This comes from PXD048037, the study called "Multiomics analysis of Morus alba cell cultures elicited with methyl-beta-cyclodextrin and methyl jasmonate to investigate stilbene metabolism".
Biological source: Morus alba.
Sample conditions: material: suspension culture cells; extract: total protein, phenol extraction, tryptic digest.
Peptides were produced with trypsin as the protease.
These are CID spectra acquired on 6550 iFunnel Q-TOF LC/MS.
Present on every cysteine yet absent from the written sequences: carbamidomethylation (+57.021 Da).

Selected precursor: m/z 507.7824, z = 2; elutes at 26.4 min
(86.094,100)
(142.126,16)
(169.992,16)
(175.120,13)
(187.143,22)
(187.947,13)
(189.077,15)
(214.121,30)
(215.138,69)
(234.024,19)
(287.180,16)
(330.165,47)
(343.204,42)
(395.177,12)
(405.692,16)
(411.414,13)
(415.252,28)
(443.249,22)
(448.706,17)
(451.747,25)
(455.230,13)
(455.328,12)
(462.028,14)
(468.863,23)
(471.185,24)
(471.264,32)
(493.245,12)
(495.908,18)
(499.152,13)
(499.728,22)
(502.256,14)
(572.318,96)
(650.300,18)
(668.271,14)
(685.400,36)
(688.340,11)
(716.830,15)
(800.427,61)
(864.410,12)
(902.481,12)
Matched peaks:
- 175.120: y1 +R
- 343.204: y3 +PA
- 471.264: y4 +Q
- 572.318: y5 +T
- 685.400: y6 +I
- 800.427: y7 +D
- 215.138: b2 +IT
- 330.165: b3 +D
- 443.249: b4 +I
- 187.143: a2
- 415.252: a4
- 86.094: immonium L/I
Best match: ITDITQPAR
Match confidence: 0.99
Monoisotopic mass: 1013.5506 Da
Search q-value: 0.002
From protein: dihydropyrimidine dehydrogenase (NADP(+)) (L484_019329, W9RAZ6)
Protein positions: 230-238
Order not shown by the fragments: I1-T2, P7-A8